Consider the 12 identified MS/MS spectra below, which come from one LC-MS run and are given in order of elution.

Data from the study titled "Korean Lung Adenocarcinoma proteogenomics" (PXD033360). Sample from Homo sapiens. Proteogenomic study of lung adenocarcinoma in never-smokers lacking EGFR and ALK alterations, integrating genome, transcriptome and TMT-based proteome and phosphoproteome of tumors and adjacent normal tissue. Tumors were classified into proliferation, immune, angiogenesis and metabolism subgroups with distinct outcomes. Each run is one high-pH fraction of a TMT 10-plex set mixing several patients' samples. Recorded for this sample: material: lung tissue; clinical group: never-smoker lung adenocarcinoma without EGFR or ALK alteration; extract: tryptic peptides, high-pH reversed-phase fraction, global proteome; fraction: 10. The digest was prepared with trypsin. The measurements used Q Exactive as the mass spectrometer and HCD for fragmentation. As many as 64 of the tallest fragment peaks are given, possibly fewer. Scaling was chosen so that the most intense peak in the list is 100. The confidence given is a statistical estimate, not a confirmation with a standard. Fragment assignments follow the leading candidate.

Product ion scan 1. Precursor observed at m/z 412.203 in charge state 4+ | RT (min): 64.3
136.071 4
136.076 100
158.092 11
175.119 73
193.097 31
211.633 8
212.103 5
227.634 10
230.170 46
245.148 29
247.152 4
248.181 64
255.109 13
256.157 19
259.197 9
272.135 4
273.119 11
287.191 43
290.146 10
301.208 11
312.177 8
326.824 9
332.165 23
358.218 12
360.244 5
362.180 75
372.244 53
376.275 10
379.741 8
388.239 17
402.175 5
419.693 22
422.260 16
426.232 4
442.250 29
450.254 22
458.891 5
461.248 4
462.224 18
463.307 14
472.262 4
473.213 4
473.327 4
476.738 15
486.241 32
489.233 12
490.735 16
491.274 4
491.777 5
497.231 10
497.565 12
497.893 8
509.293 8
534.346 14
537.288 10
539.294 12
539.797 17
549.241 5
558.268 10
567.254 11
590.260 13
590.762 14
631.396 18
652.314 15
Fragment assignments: [(136.076, "immonium Y"), (362.180, "y6 2+"), (175.119, "y1"), (230.170, "tag ion"), (287.191, "b1"), (486.241, "y4-NH3"), (332.165, "y8 3+"), (450.254, "b2"), (419.693, "y7 2+"), (462.224, "b6 2+"), (422.260, "a2"), (490.735, "b7 2+"), (652.314, "b4"), (590.762, "y10-NH3 2+ isotope"), (590.260, "y10-NH3 2+"), (489.233, "y8-NH3 2+"), (273.119, "y2-NH3"), (158.092, "y1-NH3"), (290.146, "y2"), (537.288, "b3"), (259.197, "a1"), (509.293, "a3"), (272.135, "y2-H2O")]
Top candidate: [TMT6plex]-GYSDRDGYGRDR
Match confidence: secure
Alternatives: none found
Elemental formula: C65[13C]4H105N22[15N]O24
Theoretical neutral mass: 1644.7807 Da
Matched intensity: 53%
Stretches of unproven order: Y8-R10

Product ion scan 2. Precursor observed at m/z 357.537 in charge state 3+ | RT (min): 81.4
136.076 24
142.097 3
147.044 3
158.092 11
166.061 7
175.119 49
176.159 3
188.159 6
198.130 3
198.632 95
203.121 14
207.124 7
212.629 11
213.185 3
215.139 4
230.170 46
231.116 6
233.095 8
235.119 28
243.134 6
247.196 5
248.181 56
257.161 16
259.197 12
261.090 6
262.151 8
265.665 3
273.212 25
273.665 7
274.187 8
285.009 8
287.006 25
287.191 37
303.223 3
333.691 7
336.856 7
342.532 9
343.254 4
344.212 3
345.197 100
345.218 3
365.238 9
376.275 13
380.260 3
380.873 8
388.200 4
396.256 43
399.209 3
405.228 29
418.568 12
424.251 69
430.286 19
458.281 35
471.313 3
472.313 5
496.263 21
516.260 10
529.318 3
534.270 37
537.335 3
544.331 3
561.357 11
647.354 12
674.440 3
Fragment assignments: [(424.251, "b2"), (175.119, "y1"), (230.170, "tag ion"), (396.256, "a2"), (287.191, "b1"), (534.270, "y4"), (405.228, "y3"), (257.161, "y2-NH3"), (647.354, "y5"), (259.197, "a1"), (158.092, "y1-NH3"), (212.629, "b2 2+"), (516.260, "y4-H2O"), (274.187, "y2"), (333.691, "b4 2+"), (388.200, "y3-NH3"), (537.335, "b3"), (399.209, "b5 2+")]
Top candidate: [TMT6plex]-GHLEMVR
Match confidence: secure
Alternatives: none found
Elemental formula: C43[13C]4H80N13[15N]O12S
Theoretical neutral mass: 1069.5905 Da
Matched intensity: 39%
Stretches of unproven order: none

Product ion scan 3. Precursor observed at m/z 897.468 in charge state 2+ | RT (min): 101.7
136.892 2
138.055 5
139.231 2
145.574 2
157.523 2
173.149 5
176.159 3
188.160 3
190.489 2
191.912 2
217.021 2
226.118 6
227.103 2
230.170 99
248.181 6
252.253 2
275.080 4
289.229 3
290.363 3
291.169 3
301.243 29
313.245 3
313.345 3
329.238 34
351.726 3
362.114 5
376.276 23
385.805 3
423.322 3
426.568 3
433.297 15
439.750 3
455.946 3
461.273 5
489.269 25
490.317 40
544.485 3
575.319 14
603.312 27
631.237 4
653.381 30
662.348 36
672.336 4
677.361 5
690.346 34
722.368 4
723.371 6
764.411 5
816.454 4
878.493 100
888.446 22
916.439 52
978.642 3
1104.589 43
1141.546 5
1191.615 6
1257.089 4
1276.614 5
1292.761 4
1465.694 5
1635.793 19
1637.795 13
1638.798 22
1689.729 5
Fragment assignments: [(878.493, "y6"), (230.170, "tag ion"), (916.439, "b6"), (1104.589, "y8"), (490.317, "y3"), (662.348, "a4"), (690.346, "b4"), (329.238, "b1"), (653.381, "y4"), (301.243, "a1"), (603.312, "b3"), (489.269, "b2"), (376.276, "y1"), (888.446, "a6"), (433.297, "y2"), (575.319, "a3"), (226.118, "PQ internal"), (1191.615, "y9"), (461.273, "a2"), (362.114, "C[Carbamidomethyl]NS internal"), (1465.694, "y11"), (1141.546, "b8"), (764.411, "y5-NH3"), (672.336, "b4-H2O"), (275.080, "C[Carbamidomethyl]N internal"), (439.750, "y6 2+"), (227.103, "PE internal")]
Top candidate: [TMT6plex]-VC[Carbamidomethyl]NSPEPQYGGK[TMT6plex]
Match confidence: secure
Alternatives: none found
Elemental formula: C72[13C]8H126N18[15N]2O24S
Theoretical neutral mass: 1792.9184 Da
Matched intensity: 80%
Stretches of unproven order: P5-E6, P7-Q8

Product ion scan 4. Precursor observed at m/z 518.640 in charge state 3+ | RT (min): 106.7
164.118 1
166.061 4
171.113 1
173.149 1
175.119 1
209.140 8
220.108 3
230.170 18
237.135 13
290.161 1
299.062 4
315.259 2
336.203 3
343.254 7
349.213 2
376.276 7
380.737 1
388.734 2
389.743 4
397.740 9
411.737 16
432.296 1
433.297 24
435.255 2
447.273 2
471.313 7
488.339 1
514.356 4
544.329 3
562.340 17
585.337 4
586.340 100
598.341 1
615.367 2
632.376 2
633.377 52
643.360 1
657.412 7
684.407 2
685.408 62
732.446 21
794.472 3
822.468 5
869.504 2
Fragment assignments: [(586.340, "b3"), (685.408, "b4"), (633.377, "y4"), (433.297, "y2"), (732.446, "y5"), (230.170, "tag ion"), (562.340, "y3"), (411.737, "b5 2+"), (237.135, "VH internal"), (209.140, "VH-CO internal"), (376.276, "y1"), (343.254, "b1"), (657.412, "a4"), (471.313, "b2"), (822.468, "b5"), (544.329, "y3-H2O"), (336.203, "VHV internal"), (794.472, "a5"), (315.259, "a1"), (435.255, "y6 2+"), (869.504, "y6"), (615.367, "y4-H2O"), (171.113, "VA internal")]
Top candidate: [TMT6plex]-LQDVHVAEGK[TMT6plex]
Match confidence: secure
Alternatives: none found
Elemental formula: C63[13C]8H118N16[15N]2O20
Theoretical neutral mass: 1552.8979 Da
Matched intensity: 88%
Stretches of unproven order: none

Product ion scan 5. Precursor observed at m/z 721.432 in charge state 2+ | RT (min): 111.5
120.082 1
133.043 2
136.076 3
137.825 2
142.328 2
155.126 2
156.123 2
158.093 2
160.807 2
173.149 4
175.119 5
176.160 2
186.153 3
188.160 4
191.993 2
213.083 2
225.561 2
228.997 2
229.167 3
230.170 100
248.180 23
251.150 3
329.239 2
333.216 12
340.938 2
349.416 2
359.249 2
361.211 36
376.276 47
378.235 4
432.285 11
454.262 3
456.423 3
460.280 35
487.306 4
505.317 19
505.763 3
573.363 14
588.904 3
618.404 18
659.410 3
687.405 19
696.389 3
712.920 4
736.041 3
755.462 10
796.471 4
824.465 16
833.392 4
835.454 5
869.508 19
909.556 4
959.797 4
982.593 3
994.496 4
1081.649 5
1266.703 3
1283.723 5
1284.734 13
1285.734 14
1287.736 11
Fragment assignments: [(230.170, "tag ion"), (376.276, "y1"), (361.211, "b1"), (460.280, "b2"), (687.405, "b4"), (505.317, "y2"), (869.508, "y5"), (618.404, "y3"), (824.465, "b5"), (573.363, "b3"), (333.216, "a1"), (432.285, "a2"), (755.462, "y4"), (1081.649, "y7"), (712.920, "precursor-NH3 2+"), (796.471, "a5"), (378.235, "y4 2+"), (487.306, "y2-H2O"), (982.593, "y6"), (659.410, "a4"), (251.150, "HL internal"), (359.249, "y1-NH3")]
Top candidate: [TMT6plex]-MVINHLEK[TMT6plex]
Match confidence: secure
Alternatives: none found
Elemental formula: C59[13C]8H114N14[15N]2O16S
Theoretical neutral mass: 1440.8529 Da
Matched intensity: 71%
Stretches of unproven order: none

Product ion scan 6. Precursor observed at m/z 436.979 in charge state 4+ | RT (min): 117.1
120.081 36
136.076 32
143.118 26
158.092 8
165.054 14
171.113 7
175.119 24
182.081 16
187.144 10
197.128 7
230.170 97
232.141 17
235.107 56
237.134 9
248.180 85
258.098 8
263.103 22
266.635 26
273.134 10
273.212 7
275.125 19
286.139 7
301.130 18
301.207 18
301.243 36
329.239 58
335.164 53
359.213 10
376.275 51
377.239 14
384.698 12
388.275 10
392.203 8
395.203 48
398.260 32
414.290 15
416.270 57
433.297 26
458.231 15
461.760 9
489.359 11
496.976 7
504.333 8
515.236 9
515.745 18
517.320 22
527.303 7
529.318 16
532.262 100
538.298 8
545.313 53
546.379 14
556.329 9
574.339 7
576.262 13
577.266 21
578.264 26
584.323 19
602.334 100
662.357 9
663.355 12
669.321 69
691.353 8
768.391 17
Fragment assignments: [(532.262, "y4"), (602.334, "b4"), (230.170, "tag ion"), (669.321, "y5"), (329.239, "b1"), (416.270, "b2"), (235.107, "DF-CO internal"), (545.313, "b3"), (335.164, "y5 2+"), (395.203, "y3"), (120.081, "immonium F"), (301.243, "a1"), (136.076, "immonium Y"), (398.260, "b2-H2O"), (266.635, "y4 2+"), (143.118, "GI-CO internal"), (175.119, "y1"), (263.103, "DF internal"), (517.320, "a3"), (275.125, "HH internal"), (584.323, "b4-H2O"), (301.130, "HY internal"), (515.745, "y8 2+"), (768.391, "y6"), (232.141, "y2"), (458.231, "y7 2+"), (384.698, "y6 2+"), (273.134, "HY-CO internal"), (388.275, "a2"), (515.236, "y4-NH3"), (237.134, "VH internal"), (158.092, "y1-NH3"), (574.339, "a4"), (286.139, "GID internal"), (171.113, "GI internal"), (527.303, "b3-H2O")]
Top candidate: [TMT6plex]-VSEGIDFVHHYGR
Match confidence: secure
Alternatives: none found
Elemental formula: C76[13C]4H118N21[15N]O22
Theoretical neutral mass: 1743.8896 Da
Matched intensity: 72%
Stretches of unproven order: none

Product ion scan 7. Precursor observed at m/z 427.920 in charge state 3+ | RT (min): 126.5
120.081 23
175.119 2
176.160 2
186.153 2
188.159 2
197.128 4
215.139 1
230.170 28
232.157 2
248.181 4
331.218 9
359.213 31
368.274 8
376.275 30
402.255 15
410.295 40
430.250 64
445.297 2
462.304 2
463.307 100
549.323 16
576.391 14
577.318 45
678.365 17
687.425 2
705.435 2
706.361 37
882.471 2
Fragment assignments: [(463.307, "y2"), (430.250, "b2"), (577.318, "b3"), (706.361, "b4"), (359.213, "b1"), (376.275, "y1"), (230.170, "tag ion"), (120.081, "immonium F"), (678.365, "a4"), (549.323, "a3"), (402.255, "a2"), (576.391, "y3"), (331.218, "a1"), (445.297, "y2-H2O"), (687.425, "y4-H2O"), (705.435, "y4"), (232.157, "y2 2+")]
Top candidate: [TMT6plex]-EAFEISK[TMT6plex]
Match confidence: secure
Alternatives: none found
Elemental formula: C53[13C]8H98N10[15N]2O17
Theoretical neutral mass: 1280.7382 Da
Matched intensity: 87%
Stretches of unproven order: none

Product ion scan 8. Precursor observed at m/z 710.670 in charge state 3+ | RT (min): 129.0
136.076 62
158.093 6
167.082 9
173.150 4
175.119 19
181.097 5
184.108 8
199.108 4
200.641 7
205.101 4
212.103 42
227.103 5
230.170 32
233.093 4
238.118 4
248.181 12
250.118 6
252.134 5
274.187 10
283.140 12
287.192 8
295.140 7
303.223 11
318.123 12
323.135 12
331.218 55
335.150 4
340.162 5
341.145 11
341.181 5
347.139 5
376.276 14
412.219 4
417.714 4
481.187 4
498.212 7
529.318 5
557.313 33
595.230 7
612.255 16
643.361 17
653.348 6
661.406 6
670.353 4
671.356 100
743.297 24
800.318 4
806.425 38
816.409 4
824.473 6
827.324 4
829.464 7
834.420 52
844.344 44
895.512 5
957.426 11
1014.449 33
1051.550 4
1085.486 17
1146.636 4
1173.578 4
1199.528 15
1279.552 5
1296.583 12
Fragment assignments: [(671.356, "b4"), (136.076, "immonium Y"), (331.218, "b1"), (834.420, "b5"), (844.344, "y6"), (212.103, "PN internal"), (806.425, "a5"), (1014.449, "y8"), (557.313, "b3"), (230.170, "tag ion"), (743.297, "y5"), (175.119, "y1"), (643.361, "a4"), (1085.486, "y9"), (612.255, "y4"), (1199.528, "y10"), (318.123, "y2-NH3"), (283.140, "PNA internal"), (323.135, "PEN-H2O internal"), (1296.583, "y11"), (303.223, "a1"), (957.426, "y7"), (341.145, "PEN internal"), (184.108, "PN-CO internal"), (498.212, "y3"), (595.230, "y4-NH3"), (653.348, "b4-H2O"), (158.093, "y1-NH3"), (347.139, "TMN internal"), (227.103, "PE internal"), (1279.552, "y11-NH3"), (529.318, "a3"), (340.162, "PNAG internal"), (335.150, "y2"), (816.409, "b5-H2O"), (233.093, "TM internal"), (481.187, "y3-NH3"), (199.108, "PE-CO internal"), (827.324, "y6-NH3"), (1173.578, "b9"), (205.101, "TM-CO internal")]
Top candidate: [TMT6plex]-TPENYPNAGLTMNYC[Carbamidomethyl]R
Match confidence: secure
Alternatives: none found
Elemental formula: C88[13C]4H141N24[15N]O29S2
Theoretical neutral mass: 2128.9873 Da
Matched intensity: 84%
Stretches of unproven order: P2-E3

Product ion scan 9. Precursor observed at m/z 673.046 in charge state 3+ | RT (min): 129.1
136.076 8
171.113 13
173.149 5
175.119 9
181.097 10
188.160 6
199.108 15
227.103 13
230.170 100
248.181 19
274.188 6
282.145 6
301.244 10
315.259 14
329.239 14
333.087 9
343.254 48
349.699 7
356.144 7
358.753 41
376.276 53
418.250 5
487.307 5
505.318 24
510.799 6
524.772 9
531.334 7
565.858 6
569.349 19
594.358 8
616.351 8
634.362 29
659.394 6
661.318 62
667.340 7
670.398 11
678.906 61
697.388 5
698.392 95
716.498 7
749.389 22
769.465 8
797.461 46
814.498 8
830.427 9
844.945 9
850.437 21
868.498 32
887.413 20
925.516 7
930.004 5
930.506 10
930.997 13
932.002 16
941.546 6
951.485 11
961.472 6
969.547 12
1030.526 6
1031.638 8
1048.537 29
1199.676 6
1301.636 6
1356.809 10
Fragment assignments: [(230.170, "tag ion"), (661.318, "b4"), (678.906, "y10 2+"), (376.276, "y1"), (358.753, "y4 2+"), (887.413, "b6"), (329.239, "b1"), (670.398, "y10-NH3 2+"), (1356.809, "y10"), (301.244, "a1"), (844.945, "y13 2+"), (333.087, "C[Carbamidomethyl]GD internal"), (814.498, "y5-NH3"), (1031.638, "y7"), (716.498, "y4"), (565.858, "y8 2+")]
Top candidate: [TMT6plex]-VC[Carbamidomethyl]GDPEVTVDALRK[TMT6plex]
Match confidence: probable
Alternatives: none found
Elemental formula: C81[13C]8H151N21[15N]2O27S
Theoretical neutral mass: 2016.1080 Da
Matched intensity: 38%
Stretches of unproven order: C2-D4, P5-E6, T8-D10, A11-R13
Probable co-eluting peptide: [TMT6plex]-LPEEVATPTTDEEK[TMT6plex]/3 at m/z 673.03, with y2 505.318, b3 569.349, y3 634.362, b4 698.392, y4 749.389, b5 797.461, y5 850.437, b6 868.498, y6 951.485, b7 969.547, y7 1048.537

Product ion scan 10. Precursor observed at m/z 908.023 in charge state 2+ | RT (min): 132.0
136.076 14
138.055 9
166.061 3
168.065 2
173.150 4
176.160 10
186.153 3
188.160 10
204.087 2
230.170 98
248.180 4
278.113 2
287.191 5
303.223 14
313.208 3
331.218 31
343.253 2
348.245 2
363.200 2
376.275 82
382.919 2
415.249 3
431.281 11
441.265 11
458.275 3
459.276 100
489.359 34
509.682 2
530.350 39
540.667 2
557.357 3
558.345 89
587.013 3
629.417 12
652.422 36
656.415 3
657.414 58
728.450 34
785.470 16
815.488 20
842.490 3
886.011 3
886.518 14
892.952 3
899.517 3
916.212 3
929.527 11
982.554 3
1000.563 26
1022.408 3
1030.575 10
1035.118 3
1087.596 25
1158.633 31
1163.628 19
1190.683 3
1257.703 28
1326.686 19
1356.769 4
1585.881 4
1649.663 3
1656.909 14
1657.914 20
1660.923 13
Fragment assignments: [(459.276, "b2"), (230.170, "tag ion"), (558.345, "b3"), (376.275, "y1"), (657.414, "b4"), (530.350, "a3"), (652.422, "y3"), (728.450, "b5"), (489.359, "y2"), (331.218, "b1"), (1158.633, "y8"), (1257.703, "y9"), (1000.563, "b8"), (1087.596, "y7"), (815.488, "y4"), (1326.686, "b10"), (1163.628, "b9"), (785.470, "b6"), (886.518, "b7"), (136.076, "immonium Y"), (303.223, "a1"), (629.417, "a4"), (431.281, "a2"), (441.265, "b2-H2O"), (929.527, "y5"), (1030.575, "y6"), (1356.769, "y10"), (982.554, "b8-H2O"), (899.517, "precursor-NH3 2+"), (278.113, "NY internal")]
Top candidate: [TMT6plex]-TQVVAGTNYYIK[TMT6plex]
Match confidence: secure
Alternatives: none found
Elemental formula: C78[13C]8H137N17[15N]2O23
Theoretical neutral mass: 1814.0344 Da
Matched intensity: 85%
Stretches of unproven order: none

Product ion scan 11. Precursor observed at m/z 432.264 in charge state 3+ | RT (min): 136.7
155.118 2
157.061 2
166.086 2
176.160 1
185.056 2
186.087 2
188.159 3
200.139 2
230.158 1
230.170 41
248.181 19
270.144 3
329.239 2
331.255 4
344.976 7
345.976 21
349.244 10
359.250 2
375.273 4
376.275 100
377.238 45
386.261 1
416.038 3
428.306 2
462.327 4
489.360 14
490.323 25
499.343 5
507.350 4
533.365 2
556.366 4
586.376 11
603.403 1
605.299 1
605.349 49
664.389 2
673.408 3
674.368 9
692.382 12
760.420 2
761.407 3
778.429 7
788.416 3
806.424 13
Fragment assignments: [(376.275, "y1"), (605.349, "b3"), (377.238, "b1"), (230.170, "tag ion"), (490.323, "b2"), (489.360, "y2"), (806.424, "b5"), (692.382, "b4"), (586.376, "y3-NH3"), (349.244, "a1"), (674.368, "b4-H2O"), (778.429, "a5"), (462.327, "a2"), (788.416, "b5-H2O"), (673.408, "y4-NH3"), (359.250, "y1-NH3"), (664.389, "a4"), (603.403, "y3")]
Top candidate: [TMT6plex]-FLDSNIK[TMT6plex]
Match confidence: secure
Alternatives: none found
Elemental formula: C54[13C]8H101N11[15N]2O16
Theoretical neutral mass: 1293.7698 Da
Matched intensity: 77%
Stretches of unproven order: none

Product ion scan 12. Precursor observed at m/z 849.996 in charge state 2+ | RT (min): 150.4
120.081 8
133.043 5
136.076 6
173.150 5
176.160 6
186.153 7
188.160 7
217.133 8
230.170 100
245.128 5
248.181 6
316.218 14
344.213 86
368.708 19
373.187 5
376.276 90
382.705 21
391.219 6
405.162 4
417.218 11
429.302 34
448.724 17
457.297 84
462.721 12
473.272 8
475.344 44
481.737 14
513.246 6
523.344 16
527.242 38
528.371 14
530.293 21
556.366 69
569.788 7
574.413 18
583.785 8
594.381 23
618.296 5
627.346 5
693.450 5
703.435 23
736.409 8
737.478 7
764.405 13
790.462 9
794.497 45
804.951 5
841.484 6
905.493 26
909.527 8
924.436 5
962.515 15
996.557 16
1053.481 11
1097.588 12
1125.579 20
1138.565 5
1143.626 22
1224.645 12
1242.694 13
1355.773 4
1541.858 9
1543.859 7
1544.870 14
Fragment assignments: [(230.170, "tag ion"), (376.276, "y1"), (344.213, "b1"), (457.297, "b2"), (556.366, "b3"), (794.497, "y5"), (475.344, "y2"), (429.302, "a2"), (905.493, "b6"), (703.435, "b4"), (1143.626, "y8"), (1125.579, "b8"), (574.413, "y3"), (996.557, "y7"), (962.515, "b7"), (316.218, "a1"), (528.371, "a3"), (1242.694, "y9"), (1224.645, "b9"), (1097.588, "a8"), (790.462, "b5"), (909.527, "y6"), (120.081, "immonium F"), (737.478, "y4"), (841.484, "precursor-NH3 2+"), (136.076, "immonium Y"), (1355.773, "y10")]
Top candidate: [TMT6plex]-NLVFSDGYVVK[TMT6plex]
Match confidence: secure
Alternatives: none found
Elemental formula: C74[13C]8H129N15[15N]2O21
Theoretical neutral mass: 1697.9758 Da
Matched intensity: 68%
Stretches of unproven order: none